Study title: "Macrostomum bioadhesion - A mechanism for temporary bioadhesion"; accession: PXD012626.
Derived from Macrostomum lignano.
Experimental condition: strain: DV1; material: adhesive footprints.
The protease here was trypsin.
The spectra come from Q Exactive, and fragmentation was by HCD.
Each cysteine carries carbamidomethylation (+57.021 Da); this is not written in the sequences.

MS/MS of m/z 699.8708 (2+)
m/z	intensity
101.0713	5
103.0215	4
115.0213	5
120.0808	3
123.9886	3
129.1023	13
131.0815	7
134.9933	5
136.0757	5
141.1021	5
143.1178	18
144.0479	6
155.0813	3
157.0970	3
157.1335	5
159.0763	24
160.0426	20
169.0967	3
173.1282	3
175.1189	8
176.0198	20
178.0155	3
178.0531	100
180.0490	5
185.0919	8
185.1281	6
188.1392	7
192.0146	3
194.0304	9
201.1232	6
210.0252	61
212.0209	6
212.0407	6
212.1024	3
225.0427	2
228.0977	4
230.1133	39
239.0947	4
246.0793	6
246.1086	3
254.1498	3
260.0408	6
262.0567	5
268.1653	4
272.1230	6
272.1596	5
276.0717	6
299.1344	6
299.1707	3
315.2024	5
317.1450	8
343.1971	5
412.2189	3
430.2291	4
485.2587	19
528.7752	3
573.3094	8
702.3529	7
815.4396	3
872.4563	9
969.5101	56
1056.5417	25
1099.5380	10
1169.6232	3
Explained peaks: 131.0815 [a2] | 159.0763 [b2] | 175.1189 [y1] | 212.1024 [b3-H2O] | 230.1133 [b3] | 254.1498 [internal ALS-H2O] | 268.1653 [internal PGL] | 272.1596 [internal ALS] | 315.2024 [a4] | 343.1971 [b4] | 412.2189 [b5-H2O] | 430.2291 [b5] | 485.2587 [y9^2] | 528.7752 [y10^2] | 573.3094 [y5] | 702.3529 [y6] | 815.4396 [y7] | 872.4563 [y8] | 969.5101 [y9] | 1056.5417 [y10] | 1169.6232 [y11]
Assignment: SAALSPGLENAVNR
P(correct): 99%
Modified residues: none
Theoretical neutral mass: 1397.7263 Da
Precursor mass error: +0.5 ppm
Matched intensity: 36%
Peptide ends: one end was not made by the enzyme